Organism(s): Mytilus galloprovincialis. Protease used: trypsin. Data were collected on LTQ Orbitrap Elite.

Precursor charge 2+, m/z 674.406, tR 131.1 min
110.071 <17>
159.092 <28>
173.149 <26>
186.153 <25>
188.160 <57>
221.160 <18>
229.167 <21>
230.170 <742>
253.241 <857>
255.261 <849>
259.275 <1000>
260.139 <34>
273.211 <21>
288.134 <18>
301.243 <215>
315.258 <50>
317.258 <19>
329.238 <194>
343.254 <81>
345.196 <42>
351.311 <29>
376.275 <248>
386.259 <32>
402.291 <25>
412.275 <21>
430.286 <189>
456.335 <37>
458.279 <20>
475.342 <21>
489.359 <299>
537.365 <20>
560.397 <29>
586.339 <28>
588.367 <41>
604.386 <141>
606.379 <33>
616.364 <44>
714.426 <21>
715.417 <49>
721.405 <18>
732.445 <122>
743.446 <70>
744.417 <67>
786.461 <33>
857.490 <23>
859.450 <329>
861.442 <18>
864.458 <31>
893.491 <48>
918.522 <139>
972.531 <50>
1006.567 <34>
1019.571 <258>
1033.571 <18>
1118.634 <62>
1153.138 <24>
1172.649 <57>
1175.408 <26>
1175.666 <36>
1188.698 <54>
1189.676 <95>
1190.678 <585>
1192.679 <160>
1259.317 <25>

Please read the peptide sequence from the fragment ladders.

Since the precursor at m/z 674.406 has charge 2+, its neutral mass is 1346.797 Da.

y ions read from the C-terminal end; the starting point is water plus a proton (19.018):
y1 376.275: +357.257 = K(+229.16)
y2 489.359: +113.084 = L/I
y3 604.386: +115.027 = D
y4 732.445: +128.059 = Q
y5 918.522: +186.077 = W
y6 1019.571: +101.049 = T
From the last y ion up to MH+: 328.23 = V with the terminal +229.16

The b ions, taken from the N-terminus, build up from a proton (1.007):
b1 329.238: +328.231 = V with the terminal +229.16
b2 430.286: +101.048 = T
b3 616.364: +186.078 = W
b4 744.417: +128.053 = Q
b5 859.450: +115.033 = D
b6 972.531: +113.081 = L/I
MH+ - H2O - last b ion: 357.26 = K(+229.16)

Result: [TMT6plex]-VTWQDLK[TMT6plex], 1346.796 Da (calculated). These steps cannot tell L from I.

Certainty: 99%
Peaks accounted for:
- imm. W, 159.09
- whole tag, 230.17
- a1, 301.24
- b1, 329.24
- y1, 376.28
- a2, 402.29
- b2-H2O, 412.28
- b2, 430.29
- y2, 489.36
- a3, 588.37
- y3, 604.39
- b3, 616.36
- y4-NH3, 715.42
- y4, 732.45
- b4, 744.42
- b5, 859.45
- y5, 918.52
- b6, 972.53
- y6, 1019.57